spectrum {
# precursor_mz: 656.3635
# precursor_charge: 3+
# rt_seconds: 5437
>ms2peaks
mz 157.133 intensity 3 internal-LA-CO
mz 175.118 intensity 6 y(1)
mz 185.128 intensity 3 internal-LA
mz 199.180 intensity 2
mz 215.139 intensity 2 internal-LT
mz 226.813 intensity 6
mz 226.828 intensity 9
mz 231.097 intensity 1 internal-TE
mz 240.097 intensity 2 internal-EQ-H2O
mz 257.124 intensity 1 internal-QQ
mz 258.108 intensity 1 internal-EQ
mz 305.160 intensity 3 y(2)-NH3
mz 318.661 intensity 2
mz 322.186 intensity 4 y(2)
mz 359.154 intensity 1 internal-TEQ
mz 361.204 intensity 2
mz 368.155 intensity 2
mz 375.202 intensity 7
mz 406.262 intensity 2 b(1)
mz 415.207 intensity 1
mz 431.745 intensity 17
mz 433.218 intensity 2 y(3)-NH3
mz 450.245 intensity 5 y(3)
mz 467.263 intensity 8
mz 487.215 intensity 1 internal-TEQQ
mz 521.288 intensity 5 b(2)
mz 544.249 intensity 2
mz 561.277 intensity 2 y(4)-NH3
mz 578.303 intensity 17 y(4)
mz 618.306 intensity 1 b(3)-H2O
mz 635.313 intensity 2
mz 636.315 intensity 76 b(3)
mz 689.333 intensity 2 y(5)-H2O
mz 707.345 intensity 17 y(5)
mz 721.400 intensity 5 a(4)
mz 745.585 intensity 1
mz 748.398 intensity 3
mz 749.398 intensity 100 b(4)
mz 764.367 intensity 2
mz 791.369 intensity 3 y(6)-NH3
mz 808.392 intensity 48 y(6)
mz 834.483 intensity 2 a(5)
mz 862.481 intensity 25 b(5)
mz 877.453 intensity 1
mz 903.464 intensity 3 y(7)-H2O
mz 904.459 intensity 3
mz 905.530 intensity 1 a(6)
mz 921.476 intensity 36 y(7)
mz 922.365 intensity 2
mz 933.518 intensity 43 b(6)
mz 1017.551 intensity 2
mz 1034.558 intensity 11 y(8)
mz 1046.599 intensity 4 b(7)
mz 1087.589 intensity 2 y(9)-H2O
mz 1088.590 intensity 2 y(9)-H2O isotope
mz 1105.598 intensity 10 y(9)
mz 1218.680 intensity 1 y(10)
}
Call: (+304.21)-TDDILAILTEQQFR (prob. 0.99)
Modified residues: a TMTpro tag on the N-terminus | Elemental formula: C81[13C]7H144N20[15N]2O28 | Calculated monoisotopic mass: 1966.0696 Da | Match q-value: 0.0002 | Stretches of unproven order: none

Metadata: Peptides were generated by digestion with trypsin. MS/MS acquired on Orbitrap Fusion Lumos.